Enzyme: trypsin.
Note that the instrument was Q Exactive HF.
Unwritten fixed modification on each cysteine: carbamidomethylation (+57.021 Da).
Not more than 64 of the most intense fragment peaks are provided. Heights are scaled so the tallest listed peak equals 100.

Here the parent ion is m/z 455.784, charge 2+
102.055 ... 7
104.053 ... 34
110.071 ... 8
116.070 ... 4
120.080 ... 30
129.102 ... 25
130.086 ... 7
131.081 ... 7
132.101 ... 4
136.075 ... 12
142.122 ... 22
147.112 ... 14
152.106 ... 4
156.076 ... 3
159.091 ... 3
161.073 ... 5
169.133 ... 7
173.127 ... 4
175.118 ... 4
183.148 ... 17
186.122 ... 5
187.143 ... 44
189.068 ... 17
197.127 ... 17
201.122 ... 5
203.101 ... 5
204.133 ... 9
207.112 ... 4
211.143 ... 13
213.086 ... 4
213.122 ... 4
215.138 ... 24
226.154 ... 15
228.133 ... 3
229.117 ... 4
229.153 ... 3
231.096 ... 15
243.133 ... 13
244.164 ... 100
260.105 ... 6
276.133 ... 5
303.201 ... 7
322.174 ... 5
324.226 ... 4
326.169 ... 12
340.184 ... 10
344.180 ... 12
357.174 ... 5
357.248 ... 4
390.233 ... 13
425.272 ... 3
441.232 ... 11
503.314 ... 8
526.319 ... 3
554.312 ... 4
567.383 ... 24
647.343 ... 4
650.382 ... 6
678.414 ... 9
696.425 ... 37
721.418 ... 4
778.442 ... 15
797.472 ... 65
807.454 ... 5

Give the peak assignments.
147.11 -> y1, 244.16 -> y2, 357.25 -> y3, 567.38 -> y5, 696.43 -> y6, 797.47 -> y7, 215.14 -> b2, 344.18 -> b3, 554.31 -> b5, 129.10 -> y1-18, 130.09 -> y1-17, 226.15 -> y2-18, 678.41 -> y6-18, 390.23 -> y7-18^2+, 197.13 -> b2-18, 326.17 -> b3-18, 187.14 -> a2, 526.32 -> a5, 183.15 -> int(LP-28), 203.10 -> int(TE-28), 211.14 -> int(LP), 213.09 -> int(TE-18), 231.10 -> int(TE), 243.13 -> int(EL), 322.17 -> int(ELP-18), 324.23 -> int(LPL), 340.18 -> int(ELP), 441.23 -> int(TELP), 102.06 -> imm. E

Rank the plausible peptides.
ITELPLPK
Probability correct: 99%